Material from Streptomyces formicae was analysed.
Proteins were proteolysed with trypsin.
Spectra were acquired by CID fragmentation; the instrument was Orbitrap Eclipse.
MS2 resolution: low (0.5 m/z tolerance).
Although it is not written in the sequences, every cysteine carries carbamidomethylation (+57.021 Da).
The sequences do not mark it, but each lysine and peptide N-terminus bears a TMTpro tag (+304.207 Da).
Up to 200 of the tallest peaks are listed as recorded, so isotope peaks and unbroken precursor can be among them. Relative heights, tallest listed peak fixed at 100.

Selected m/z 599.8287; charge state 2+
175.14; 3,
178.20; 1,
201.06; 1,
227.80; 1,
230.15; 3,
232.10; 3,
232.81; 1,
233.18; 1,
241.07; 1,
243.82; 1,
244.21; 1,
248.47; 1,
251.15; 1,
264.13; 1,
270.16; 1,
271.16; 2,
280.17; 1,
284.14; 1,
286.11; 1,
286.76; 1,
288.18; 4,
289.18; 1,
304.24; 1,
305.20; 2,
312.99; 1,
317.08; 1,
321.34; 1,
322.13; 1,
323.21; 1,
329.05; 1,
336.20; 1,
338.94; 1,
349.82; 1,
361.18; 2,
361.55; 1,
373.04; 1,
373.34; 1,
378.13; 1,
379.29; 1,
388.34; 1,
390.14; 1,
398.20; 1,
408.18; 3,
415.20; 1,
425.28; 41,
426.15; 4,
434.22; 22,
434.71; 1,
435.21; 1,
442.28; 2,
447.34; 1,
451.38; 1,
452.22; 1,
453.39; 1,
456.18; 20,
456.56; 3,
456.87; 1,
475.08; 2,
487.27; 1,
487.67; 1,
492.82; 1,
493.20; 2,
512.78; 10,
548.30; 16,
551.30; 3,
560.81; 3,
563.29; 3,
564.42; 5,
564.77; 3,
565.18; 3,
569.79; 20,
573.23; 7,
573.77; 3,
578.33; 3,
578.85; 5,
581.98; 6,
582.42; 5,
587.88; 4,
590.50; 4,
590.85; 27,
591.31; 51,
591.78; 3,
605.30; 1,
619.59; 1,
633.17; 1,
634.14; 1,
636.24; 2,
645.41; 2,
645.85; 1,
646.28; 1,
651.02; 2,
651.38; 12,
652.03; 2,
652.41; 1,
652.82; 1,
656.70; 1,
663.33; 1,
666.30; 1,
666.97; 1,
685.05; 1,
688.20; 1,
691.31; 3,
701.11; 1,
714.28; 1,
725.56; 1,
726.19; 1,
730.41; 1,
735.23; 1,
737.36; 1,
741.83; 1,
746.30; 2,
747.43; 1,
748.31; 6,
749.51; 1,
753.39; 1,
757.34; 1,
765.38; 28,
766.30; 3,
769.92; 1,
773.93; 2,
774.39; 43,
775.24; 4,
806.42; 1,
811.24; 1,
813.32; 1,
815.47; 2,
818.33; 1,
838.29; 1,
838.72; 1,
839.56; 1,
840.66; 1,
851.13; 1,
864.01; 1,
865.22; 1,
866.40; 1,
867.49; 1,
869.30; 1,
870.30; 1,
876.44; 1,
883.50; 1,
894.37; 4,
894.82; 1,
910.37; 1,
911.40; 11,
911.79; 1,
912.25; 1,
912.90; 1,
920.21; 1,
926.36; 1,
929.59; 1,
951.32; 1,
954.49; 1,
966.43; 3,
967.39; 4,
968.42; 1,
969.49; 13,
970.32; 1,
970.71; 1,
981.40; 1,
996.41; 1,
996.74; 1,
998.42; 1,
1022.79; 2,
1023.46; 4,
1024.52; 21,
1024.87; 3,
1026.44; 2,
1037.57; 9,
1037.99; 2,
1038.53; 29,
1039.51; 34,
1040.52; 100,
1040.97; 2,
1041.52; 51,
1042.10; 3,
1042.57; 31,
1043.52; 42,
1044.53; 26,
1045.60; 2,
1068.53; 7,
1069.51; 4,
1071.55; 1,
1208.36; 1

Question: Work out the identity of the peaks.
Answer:
  175.14 y1 +R
  288.18 y2 +L
  425.28 y3 +H
  651.38 y5 +PE
  765.38 y6 +N
  434.22 b1 +E
  548.30 b2 +N
  774.39 b4 +PE
  911.40 b5 +H
  456.18 b5++
  1024.52 b6 +L
  512.78 b6++
  408.18 y3-NH3
  748.31 y6-NH3
  894.37 b5-NH3
  590.85 precursor-H2O++
  426.15 y3 isotope
  766.30 y6 isotope
  775.24 b4 isotope

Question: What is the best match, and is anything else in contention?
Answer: ENPEHLR
Posterior probability: 99%

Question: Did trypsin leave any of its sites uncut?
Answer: The peptide contains none.

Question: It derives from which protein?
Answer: Probable phosphoketolase (KY5_7543c, A0A291QLH4), residues 311 to 317.

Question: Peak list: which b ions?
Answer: b1, b2, b4, b5 and b6.